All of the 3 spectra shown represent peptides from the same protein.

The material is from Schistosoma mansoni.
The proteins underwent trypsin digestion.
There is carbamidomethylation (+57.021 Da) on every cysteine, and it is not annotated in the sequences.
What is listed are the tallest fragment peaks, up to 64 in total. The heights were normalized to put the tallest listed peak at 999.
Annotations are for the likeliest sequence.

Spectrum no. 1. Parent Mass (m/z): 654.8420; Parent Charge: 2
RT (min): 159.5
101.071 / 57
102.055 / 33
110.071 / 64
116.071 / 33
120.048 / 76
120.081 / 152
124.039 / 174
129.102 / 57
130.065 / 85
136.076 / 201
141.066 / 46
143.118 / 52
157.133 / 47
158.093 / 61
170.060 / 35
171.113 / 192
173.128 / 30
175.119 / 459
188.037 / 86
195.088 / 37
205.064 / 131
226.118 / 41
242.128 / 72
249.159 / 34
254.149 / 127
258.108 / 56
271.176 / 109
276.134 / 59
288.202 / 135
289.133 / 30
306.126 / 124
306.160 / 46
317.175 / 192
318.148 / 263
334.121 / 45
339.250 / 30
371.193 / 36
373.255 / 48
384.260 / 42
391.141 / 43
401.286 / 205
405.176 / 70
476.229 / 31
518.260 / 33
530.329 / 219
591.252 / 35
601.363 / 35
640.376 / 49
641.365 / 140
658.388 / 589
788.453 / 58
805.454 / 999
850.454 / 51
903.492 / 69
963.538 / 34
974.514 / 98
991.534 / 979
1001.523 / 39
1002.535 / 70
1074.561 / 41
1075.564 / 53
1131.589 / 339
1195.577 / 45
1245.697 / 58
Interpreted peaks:
| m/z | ion |
|---|---|
| 175.119 | y1 |
| 288.202 | y2 |
| 401.286 | y3 |
| 530.329 | y4 |
| 658.388 | y5 |
| 805.454 | y6 |
| 991.534 | y7 |
| 171.113 | b2 |
| 318.148 | b3 |
| 158.093 | y1-NH3 |
| 271.176 | y2-NH3 |
| 384.260 | y3-NH3 |
| 640.376 | y5-H2O |
| 641.365 | y5-NH3 |
| 974.514 | y7-NH3 |
| 1131.589 | y9-CH4SO |
| 254.149 | b3-CH4SO |
| 143.118 | a2 |
| 205.064 | internal-GM(+15.99) |
| 258.108 | internal-QE |
| 276.134 | internal-FQ |
| 306.126 | internal-M(+15.99)W-CO |
| 334.121 | internal-M(+15.99)W |
| 371.193 | internal-QEL |
| 391.141 | internal-GM(+15.99)W |
| 405.176 | internal-FQE |
| 518.260 | internal-FQEL |
| 591.252 | internal-WFQE |
| 101.071 | immonium Q |
| 102.055 | immonium E |
| 120.081 | immonium F |
Best candidate: LGM(+15.99)WFQELLR
Conf.: very high

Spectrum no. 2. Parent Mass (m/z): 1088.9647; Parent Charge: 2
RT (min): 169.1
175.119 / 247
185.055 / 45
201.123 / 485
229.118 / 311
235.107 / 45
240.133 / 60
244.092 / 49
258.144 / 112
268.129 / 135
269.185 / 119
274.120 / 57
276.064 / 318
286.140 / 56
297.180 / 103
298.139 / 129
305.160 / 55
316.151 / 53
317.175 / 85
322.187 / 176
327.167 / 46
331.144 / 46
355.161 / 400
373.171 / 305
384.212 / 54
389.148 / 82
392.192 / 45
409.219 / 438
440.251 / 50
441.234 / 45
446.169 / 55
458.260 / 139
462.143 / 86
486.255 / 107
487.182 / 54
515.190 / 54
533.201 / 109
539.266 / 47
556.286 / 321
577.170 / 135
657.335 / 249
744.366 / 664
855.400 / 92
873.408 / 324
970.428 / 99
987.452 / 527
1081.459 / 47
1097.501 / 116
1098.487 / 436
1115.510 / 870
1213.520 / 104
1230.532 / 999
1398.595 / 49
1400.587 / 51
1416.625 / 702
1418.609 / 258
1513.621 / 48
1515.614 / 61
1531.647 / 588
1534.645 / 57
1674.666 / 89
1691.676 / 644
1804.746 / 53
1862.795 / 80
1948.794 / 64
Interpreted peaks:
| m/z | ion |
|---|---|
| 175.119 | y1 |
| 322.187 | y2 |
| 409.219 | y3 |
| 556.286 | y4 |
| 657.335 | y5 |
| 744.366 | y6 |
| 873.408 | y7 |
| 987.452 | y8 |
| 1115.510 | y9 |
| 1230.532 | y10 |
| 1416.625 | y11 |
| 1531.647 | y12 |
| 1691.676 | y13 |
| 1804.746 | y14 |
| 1948.794 | y16 |
| 229.118 | b2 |
| 316.151 | b3 |
| 373.171 | b4 |
| 486.255 | b5 |
| 305.160 | y2-NH3 |
| 392.192 | y3-NH3 |
| 539.266 | y4-NH3 |
| 855.400 | y7-H2O |
| 970.428 | y8-NH3 |
| 1097.501 | y9-H2O |
| 1098.487 | y9-NH3 |
| 1213.520 | y10-NH3 |
| 1398.595 | y11-H2O |
| 1513.621 | y12-H2O |
| 298.139 | b3-H2O |
| 355.161 | b4-H2O |
| 201.123 | a2 |
| 458.260 | a5 |
| 235.107 | internal-FS |
| 240.133 | internal-LSG-H2O |
| 244.092 | internal-DQ |
| 258.144 | internal-LSG |
| 274.120 | internal-LC |
| 276.064 | internal-CD |
| 331.144 | internal-GLC |
| 389.148 | internal-LCD |
| 446.169 | internal-GLCD |
| 462.143 | internal-CDW |
| 577.170 | internal-CDWD |
Best candidate: DLSGLCDWDQNESTFSFR
Conf.: very high

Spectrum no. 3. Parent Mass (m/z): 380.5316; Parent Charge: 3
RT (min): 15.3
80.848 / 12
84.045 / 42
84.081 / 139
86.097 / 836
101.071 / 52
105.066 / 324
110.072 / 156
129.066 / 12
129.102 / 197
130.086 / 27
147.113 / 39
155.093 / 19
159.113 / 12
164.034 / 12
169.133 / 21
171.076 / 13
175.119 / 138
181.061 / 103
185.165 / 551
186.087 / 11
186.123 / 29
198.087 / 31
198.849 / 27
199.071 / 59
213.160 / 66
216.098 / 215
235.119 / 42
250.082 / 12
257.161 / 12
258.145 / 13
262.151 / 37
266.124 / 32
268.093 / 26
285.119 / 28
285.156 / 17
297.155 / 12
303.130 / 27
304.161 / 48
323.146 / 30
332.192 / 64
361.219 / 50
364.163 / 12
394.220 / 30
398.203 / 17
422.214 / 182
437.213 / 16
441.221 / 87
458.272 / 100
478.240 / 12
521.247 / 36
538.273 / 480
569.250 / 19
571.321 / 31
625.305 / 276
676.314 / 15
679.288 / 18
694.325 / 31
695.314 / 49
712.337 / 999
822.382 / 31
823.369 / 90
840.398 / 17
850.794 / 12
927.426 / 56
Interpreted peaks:
| m/z | ion |
|---|---|
| 175.119 | y1 |
| 304.161 | y2 |
| 441.221 | y3 |
| 538.273 | y4 |
| 625.305 | y5 |
| 712.337 | y6 |
| 840.398 | y7 |
| 927.426 | y8 |
| 213.160 | b2 |
| 521.247 | y4-NH3 |
| 694.325 | y6-H2O |
| 695.314 | y6-NH3 |
| 822.382 | y7-H2O |
| 823.369 | y7-NH3 |
| 185.165 | a2 |
| 198.087 | internal-SQ-H2O |
| 216.098 | internal-SQ |
| 235.119 | internal-PH |
| 285.119 | internal-SQS-H2O |
| 303.130 | internal-SQS |
| 364.163 | internal-PHE |
| 84.045 | immonium E-H2O |
| 86.097 | immonium L/I |
| 101.071 | immonium Q |
| 110.072 | immonium H |
Best candidate: LVSQSSPHER
Conf.: very high

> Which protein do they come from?
SPARC_Ca_bdg domain-containing protein (A0A3Q0KSU7).

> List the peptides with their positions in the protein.
DLSGLCDWDQNESTFSFR (118-135), LGMWFQELLR (136-145), LVSQSSPHER (175-184).

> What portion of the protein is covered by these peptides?
Sequence coverage is 15% (38 of 260 residues).